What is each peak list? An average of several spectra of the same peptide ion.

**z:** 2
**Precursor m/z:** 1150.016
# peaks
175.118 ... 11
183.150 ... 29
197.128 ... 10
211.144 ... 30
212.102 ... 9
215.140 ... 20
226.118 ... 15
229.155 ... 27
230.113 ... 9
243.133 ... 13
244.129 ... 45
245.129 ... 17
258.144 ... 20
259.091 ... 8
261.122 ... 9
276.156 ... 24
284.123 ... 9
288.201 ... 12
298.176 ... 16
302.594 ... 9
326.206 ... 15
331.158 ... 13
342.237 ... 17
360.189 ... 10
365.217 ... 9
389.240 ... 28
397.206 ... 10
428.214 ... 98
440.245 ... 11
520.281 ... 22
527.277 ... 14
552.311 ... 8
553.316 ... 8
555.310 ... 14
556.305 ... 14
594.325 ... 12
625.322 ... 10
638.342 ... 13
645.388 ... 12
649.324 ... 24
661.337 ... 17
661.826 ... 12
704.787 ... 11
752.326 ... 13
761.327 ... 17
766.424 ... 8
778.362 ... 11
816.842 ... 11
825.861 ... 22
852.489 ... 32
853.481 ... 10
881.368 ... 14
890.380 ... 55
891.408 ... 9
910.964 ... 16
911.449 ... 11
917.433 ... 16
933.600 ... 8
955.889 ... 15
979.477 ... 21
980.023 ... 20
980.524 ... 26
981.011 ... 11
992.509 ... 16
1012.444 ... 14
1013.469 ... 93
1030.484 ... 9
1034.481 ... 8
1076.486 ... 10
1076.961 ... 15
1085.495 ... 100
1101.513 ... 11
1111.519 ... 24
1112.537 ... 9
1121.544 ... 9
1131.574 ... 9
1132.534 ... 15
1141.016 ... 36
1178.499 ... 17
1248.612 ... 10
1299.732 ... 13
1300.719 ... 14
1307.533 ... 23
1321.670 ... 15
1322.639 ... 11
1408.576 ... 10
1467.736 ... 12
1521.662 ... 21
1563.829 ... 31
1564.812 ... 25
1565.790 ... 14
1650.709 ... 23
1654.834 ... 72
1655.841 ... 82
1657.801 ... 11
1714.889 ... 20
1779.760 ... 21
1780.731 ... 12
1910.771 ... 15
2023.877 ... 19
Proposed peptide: AQAREC(gsh)TLETLEEMLEK (almost certain, 99%)
Mods: glutathionylation on C6
Formula: C92H155N25O37S3
Calculated monoisotopic mass: 2298.0178 Da
Matched intensity: 27%
Cleavages seen: 9 of 16
Species: Escherichia coli
Fragment ions: y2-H2O+ at 258.14; y2+ at 276.16; y3+ at 389.24; y4+ at 520.28; y5+ at 649.32; b10++ at 704.79; b11-H2O++ at 752.33; b11++ at 761.33; y6+ at 778.36; b12-H2O++ at 816.84; b12++ at 825.86; b13-H2O++ at 881.37; b13++ at 890.38; b14++ at 955.89; y8+ at 992.51; b15++ at 1012.44; b16++ at 1076.96; y9+ at 1121.54; precursor-H2O++ at 1141.02; b8+ at 1178.50; b9+ at 1307.53; b10+ at 1408.58; b11+ at 1521.66; b12+ at 1650.71; b13+ at 1779.76; b14+ at 1910.77; b15+ at 2023.88

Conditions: In terms of species, the sample is from Escherichia coli. The fragmentation method was HCD.